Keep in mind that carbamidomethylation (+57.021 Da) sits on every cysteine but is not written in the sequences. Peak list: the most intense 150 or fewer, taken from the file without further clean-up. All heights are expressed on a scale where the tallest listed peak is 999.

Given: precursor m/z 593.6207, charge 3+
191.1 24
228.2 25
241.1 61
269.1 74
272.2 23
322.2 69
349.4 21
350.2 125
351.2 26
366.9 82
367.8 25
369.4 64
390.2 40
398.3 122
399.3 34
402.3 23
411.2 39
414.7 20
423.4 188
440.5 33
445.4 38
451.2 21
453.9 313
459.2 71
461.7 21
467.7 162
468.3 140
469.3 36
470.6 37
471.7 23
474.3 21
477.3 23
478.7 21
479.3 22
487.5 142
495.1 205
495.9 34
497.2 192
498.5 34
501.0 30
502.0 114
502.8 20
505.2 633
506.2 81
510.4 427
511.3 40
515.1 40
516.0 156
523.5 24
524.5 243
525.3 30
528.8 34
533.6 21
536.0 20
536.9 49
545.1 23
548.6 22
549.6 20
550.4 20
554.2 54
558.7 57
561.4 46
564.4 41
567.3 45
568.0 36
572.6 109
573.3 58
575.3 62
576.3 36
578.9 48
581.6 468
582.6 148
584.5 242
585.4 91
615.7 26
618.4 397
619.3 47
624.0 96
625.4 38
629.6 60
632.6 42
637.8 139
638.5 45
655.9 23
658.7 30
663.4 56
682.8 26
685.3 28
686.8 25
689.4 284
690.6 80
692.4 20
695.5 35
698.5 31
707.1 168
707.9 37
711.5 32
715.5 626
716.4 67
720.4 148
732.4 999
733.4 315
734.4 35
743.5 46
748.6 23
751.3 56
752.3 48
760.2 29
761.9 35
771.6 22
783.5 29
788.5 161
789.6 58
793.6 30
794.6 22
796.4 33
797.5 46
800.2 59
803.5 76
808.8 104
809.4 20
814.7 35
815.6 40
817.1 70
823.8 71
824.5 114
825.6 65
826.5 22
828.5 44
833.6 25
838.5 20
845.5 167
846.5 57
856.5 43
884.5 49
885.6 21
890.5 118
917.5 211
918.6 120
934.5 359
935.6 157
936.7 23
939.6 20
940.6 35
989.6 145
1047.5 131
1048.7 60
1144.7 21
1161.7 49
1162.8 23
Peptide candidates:
1. YWLHNGYINIDNEK - 99%
Modifications: none | Elemental formula: C82H115N21O24 | Calculated monoisotopic mass: 1777.8424 Da | Intensity explained: 43% | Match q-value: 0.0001 | Neutral mass: 1777.840 Da | Residues the ladder does not order: L3-Y7, N12-K14
Peak annotations: 322.2 (a2) | 350.2 (b2) | 351.2 (b2 13C) | 366.9 (y6(2+)) | 390.2 (y3) | 423.4 (y7(2+)) | 467.7 (b7(2+)) | 505.2 (y4) | 506.2 (y4 13C) | 524.5 (b8(2+) or y9-18(2+)) | 572.6 (b9-18(2+)) | 581.6 (b9(2+)) | 618.4 (y5) | 619.3 (y5 13C) | 637.8 (b10(2+)) | 715.5 (y12(2+)) | 732.4 (y6) | 733.4 (y6 13C) | 808.8 (y13(2+)) | 845.5 (y7) | 846.5 (y7 13C) | 934.5 (b7) | 935.6 (b7 13C) | 1047.5 (b8) | 1048.7 (b8 13C)

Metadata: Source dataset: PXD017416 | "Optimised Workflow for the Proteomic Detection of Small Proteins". Sample from Bacillus subtilis subsp. subtilis str. 168. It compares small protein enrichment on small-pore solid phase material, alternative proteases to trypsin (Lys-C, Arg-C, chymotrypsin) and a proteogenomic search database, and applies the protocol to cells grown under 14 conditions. Sample conditions: strain: 168 trp+; material: cells; extract: trypsin digest; method: LTQ Orbitrap Elite, CID. Protein cleavage by trypsin. Which fragmentation method? CID. Fragments were measured at unit resolution, so match them within 0.5 m/z.